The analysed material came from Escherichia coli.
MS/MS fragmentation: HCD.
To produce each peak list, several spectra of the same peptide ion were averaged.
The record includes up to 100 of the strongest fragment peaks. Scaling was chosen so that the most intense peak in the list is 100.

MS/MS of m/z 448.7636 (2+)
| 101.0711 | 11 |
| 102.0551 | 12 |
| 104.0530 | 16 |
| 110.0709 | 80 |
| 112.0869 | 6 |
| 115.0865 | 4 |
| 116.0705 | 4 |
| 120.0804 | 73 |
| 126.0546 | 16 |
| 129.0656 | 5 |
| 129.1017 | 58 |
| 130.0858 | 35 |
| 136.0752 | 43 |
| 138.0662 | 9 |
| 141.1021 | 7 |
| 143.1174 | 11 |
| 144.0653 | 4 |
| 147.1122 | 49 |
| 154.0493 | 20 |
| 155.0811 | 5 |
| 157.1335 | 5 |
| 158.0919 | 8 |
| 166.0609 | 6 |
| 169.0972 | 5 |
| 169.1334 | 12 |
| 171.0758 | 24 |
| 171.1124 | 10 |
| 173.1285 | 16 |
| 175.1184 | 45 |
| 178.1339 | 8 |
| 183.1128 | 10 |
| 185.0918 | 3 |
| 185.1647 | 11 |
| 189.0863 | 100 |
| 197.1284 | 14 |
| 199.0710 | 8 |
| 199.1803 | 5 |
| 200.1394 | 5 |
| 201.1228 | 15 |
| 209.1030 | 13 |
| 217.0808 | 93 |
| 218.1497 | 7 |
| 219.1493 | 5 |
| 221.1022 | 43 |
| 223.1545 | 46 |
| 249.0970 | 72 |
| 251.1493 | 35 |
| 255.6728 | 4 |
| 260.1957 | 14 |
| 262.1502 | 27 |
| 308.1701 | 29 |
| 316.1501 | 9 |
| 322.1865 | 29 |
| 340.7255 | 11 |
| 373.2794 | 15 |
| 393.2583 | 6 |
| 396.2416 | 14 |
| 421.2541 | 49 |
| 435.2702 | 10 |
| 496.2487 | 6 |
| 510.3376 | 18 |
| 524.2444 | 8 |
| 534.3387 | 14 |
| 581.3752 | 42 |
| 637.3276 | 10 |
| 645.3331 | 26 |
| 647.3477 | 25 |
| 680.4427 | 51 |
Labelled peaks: 147.1122: y1 +K; 260.1957: y2 +L; 373.2794: y3 +L; 510.3376: y4 +H; 255.6728: y4^2; 581.3752: y5 +A; 680.4427: y6 +V; 340.7255: y6^2; 217.0808: b2 +SE; 316.1501: b3 +V; 524.2444: b5 +AH; 637.3276: b6 +L; 129.1017: y1-H2O; 130.0858: y1-NH3; 396.2416: y7-H2O^2; 199.0710: b2-H2O; 189.0863: a2; 496.2487: a5; 308.1701: internal-VAH; 322.1865: internal-AHL; 421.2541: internal-VAHL; 435.2702: internal-AHLL; 102.0551: immonium E; 110.0709: immonium H
Proposed peptide: SEVAHLLK, confident, 99%
Modifications: none
Formula: C40H69N11O12
Calculated monoisotopic mass: 895.5127 Da
Bonds covered: 6 of 7
From protein: Alanine--tRNA ligase (alaS, P00957)
Location: 715-722
Order not fixed by the main ion series: S1-E2